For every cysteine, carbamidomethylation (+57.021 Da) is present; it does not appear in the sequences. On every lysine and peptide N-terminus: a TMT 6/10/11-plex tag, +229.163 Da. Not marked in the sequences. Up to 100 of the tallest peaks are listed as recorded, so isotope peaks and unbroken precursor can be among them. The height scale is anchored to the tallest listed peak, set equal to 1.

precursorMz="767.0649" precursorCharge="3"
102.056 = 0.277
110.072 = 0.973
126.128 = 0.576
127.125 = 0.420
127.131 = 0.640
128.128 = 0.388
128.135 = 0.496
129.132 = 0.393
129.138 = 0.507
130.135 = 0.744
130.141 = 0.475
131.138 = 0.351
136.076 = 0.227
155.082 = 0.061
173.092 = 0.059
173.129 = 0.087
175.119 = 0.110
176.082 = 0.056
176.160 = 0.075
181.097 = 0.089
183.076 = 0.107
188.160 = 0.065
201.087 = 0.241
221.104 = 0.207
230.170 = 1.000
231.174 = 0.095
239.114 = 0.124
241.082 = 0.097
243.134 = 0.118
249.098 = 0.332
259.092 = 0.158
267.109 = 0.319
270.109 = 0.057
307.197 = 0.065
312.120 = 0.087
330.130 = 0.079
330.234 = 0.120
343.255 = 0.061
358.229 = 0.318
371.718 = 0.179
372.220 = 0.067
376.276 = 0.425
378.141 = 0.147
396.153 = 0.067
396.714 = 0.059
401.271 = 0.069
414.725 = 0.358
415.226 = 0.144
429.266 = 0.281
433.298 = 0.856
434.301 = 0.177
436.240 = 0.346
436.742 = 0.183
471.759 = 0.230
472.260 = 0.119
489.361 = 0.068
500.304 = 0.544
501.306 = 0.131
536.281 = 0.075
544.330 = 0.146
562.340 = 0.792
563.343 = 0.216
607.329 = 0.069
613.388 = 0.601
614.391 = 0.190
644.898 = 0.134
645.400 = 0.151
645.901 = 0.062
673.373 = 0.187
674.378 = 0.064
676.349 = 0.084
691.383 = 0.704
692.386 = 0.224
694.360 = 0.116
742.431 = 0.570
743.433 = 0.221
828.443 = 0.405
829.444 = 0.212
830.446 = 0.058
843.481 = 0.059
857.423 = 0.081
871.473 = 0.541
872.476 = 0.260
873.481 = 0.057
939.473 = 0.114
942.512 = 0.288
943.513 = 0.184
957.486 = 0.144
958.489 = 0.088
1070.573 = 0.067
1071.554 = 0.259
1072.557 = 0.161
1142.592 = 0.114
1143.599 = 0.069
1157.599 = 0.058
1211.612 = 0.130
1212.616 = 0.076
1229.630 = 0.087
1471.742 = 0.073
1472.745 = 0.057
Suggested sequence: QAALEEAEASLEHEEGK
Assignment confidence: high
Elemental formula: C92[13C]8H161N23[15N]2O36
Monoisotopic mass: 2298.1745 Da
Precursor error: -0.7 ppm
Share of listed intensity explained: 86%
Bonds covered: 16 of 16
Cleavage: one end was not made by the enzyme
Residues whose order the peaks leave open: none
Peaks accounted for:
mz,ion
230.170,cleaved tag
110.072,Imm-H
433.298,y2
562.340,y3
130.135,tag reporter
691.383,y4
127.131,tag reporter
613.388,b4
126.128,tag reporter
742.431,b5
500.304,b3
871.473,b6
129.138,tag reporter
128.135,tag reporter
130.141,tag reporter
376.276,y1
127.125,tag reporter
828.443,y5
129.132,tag reporter
128.128,tag reporter
414.725,y5++
131.138,tag reporter
249.098,internal-EH-H2O
267.109,internal-EH
358.229,b1
942.512,b7
429.266,b2
102.056,Imm-E
872.476,b6 iso1
1071.554,b8
201.087,internal-EA
692.386,y4 iso1
743.433,b5 iso1
563.343,y3 iso1
829.444,y5 iso1
614.391,b4 iso1
673.373,y4-H2O
943.513,b7 iso1
434.301,y2 iso1
1072.557,b8 iso1
259.092,internal-EE
378.141,internal-EHE-H2O
544.330,y3-H2O
415.226,y5++ iso1
957.486,y6
501.306,b3 iso1
1211.612,b10-H2O
239.114,internal-EH-CO
330.234,a1
243.134,internal-LE
1142.592,b9
939.473,y6-H2O
183.076,internal-EA-H2O
241.082,internal-EE-H2O
231.174,cleaved tag iso1
958.489,y6 iso1
1229.630,b10
312.120,internal-EEA-H2O
330.130,internal-EEA
1212.616,b10-H2O iso1
1471.742,b12
1143.599,b9 iso1
401.271,a2
1070.573,y7
396.153,internal-EHE
674.378,y4-H2O iso1
173.092,internal-EA-CO
843.481,a6
830.446,y5 iso2
1157.599,y8
873.481,b6 iso2
1472.745,b12 iso1

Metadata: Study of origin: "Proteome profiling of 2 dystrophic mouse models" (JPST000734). Sample origin: Mus musculus. Sample details: strain: C57BL/6 background; material: tibialis anterior muscle; health: mixed: healthy and Duchenne muscular dystrophy models; time: 80 weeks of age; multiplexed genotypes: wild type, mdx, mdx52 (3 mice each); fraction: IEF fraction 33. The enzyme used for digestion was trypsin. Instrument and fragmentation method: Q Exactive, HCD.